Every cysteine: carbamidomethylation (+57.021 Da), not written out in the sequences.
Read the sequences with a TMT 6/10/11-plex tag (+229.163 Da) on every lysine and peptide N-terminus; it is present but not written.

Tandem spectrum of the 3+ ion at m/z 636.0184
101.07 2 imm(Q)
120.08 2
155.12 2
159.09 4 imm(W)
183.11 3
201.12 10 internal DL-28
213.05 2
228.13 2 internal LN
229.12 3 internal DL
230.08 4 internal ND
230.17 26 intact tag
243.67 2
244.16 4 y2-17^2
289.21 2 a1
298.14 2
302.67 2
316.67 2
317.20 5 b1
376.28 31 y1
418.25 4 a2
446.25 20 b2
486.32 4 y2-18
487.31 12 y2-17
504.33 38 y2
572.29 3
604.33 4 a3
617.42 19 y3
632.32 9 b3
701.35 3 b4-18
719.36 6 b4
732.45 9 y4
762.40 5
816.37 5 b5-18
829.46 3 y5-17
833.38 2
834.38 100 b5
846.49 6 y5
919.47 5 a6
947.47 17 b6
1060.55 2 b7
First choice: SEWSDLLNDLQK
How sure: 99%
Calculated monoisotopic mass: 1905.0249 Da
Intensity explained: 93%
Protein match: ATP-dependent 6-phosphofructokinase, muscle type (Pfkm, P47857)
Precursor neutral mass: 1905.033 Da
Order taken from the database: none

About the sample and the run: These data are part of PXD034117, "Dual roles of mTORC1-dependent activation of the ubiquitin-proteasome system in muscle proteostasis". Organism: Mus musculus. Experimental condition: material: skeletal muscle. Digested with trypsin. Recorded on Q Exactive HF.